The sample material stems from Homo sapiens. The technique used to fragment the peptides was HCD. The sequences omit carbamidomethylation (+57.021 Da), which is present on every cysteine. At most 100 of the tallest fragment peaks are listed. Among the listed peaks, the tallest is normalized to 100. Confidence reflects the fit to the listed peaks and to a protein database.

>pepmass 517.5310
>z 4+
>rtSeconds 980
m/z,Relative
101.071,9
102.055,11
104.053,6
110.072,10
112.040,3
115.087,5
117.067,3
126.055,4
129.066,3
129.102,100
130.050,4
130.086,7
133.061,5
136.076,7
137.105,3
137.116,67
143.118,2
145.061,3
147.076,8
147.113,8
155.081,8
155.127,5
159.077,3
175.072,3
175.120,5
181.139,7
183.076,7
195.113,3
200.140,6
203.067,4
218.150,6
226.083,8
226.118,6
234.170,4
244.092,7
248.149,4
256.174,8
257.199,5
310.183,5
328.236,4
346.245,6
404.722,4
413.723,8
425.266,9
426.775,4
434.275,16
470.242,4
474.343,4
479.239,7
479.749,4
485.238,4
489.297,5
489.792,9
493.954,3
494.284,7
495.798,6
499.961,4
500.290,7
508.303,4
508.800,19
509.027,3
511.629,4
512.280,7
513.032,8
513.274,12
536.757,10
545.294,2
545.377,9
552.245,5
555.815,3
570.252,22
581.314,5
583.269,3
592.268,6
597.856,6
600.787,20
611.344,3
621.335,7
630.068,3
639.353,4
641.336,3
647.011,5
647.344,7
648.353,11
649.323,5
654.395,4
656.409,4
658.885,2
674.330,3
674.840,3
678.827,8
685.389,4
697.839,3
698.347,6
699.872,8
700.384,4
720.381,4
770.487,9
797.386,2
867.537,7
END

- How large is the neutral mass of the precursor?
  That works out to 2066.095 Da: (m/z − 1.00728) × 4.

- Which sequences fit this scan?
  1) (pyro)-QAGSKDKKMDQPPQAKKAK [0.99]

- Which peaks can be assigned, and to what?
  y1: 147.113
y2: 218.150
y3: 346.245
y4: 474.343
y5: 545.377
y7: 770.487
y8: 867.537
y8^2: 434.275
y10^2: 555.815
y11^2: 621.335
y12^2: 685.389
y13^3: 499.961
b1: 112.040
b2: 183.076
b6: 570.252
b7: 698.347
b8^2: 413.723
b9^2: 479.239
b10^2: 536.757
b11^2: 600.787
b12^2: 649.323
b13^2: 697.839
b15^2: 797.386
y1-H2O: 129.102
y1-NH3: 130.086
y2-H2O: 200.140
y3-H2O: 328.236
y6-NH3: 656.409
y9-NH3^2: 489.792
b6-H2O: 552.245
b8-H2O^2: 404.722
b9-H2O^2: 470.242
b11-NH3^2: 592.268
a2: 155.081
precursor-H2O^4: 513.032
precursor-NH3^4: 513.274
imm(Q): 101.071
imm(M): 104.053
y13^3 iso1: 500.290

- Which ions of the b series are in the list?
  b1, b2, b6, b7, b8, b9, b10, b11, b12, b13 and b15.

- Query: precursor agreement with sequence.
  We calculate m/z 517.5308, so the error is +0.3 ppm.

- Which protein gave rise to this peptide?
  Heat shock 70 kDa protein 4 (HSPA4, P34932), residues 553 to 571.